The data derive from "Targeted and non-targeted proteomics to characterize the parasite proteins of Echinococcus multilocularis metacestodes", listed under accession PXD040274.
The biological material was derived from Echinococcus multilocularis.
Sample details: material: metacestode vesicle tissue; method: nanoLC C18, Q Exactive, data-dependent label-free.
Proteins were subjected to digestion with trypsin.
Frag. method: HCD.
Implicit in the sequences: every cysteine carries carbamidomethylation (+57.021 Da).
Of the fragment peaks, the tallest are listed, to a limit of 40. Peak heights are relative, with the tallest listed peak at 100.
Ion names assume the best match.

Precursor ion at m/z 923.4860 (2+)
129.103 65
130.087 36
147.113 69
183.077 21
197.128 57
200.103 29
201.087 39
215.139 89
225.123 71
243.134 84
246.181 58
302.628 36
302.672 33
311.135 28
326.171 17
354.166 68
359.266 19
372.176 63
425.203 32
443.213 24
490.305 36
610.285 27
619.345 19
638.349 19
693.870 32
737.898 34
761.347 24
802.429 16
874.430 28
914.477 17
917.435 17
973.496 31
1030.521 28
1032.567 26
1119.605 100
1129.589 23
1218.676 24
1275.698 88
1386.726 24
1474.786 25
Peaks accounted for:
  147.113 y1
  246.181 y2
  359.266 y3
  490.305 y4
  619.345 y5
  1032.567 y9
  1119.605 y10
  1218.676 y11
  1275.698 y12
  638.349 y12^2+
  1474.786 y14
  737.898 y14^2+
  802.429 y15^2+
  243.134 b2
  372.176 b3
  443.213 b4
  129.103 y1-H2O
  130.087 y1-NH3
  1386.726 y13-NH3
  693.870 y13-NH3^2+
  225.123 b2-H2O
  354.166 b3-H2O
  425.203 b4-H2O
  610.285 b6-H2O
  215.139 a2
  914.477 parent-H2O^2+
  183.077 internal EA-H2O
  200.103 internal AQ
  201.087 internal EA
Top candidate: ELEAQGVSGDKLEMLVK (prob. 99%)
Modifications: none
Mass error: +1.1 ppm
Backbone bonds with an ion: 12 of 16
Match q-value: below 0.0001
Protein match: Glucose-6-phosphate isomerase (PGI, A7LKP5)
Residues: 439-455
Taxon: Echinococcus multilocularis
Residues whose order the peaks leave open: E1-L2, G9-L12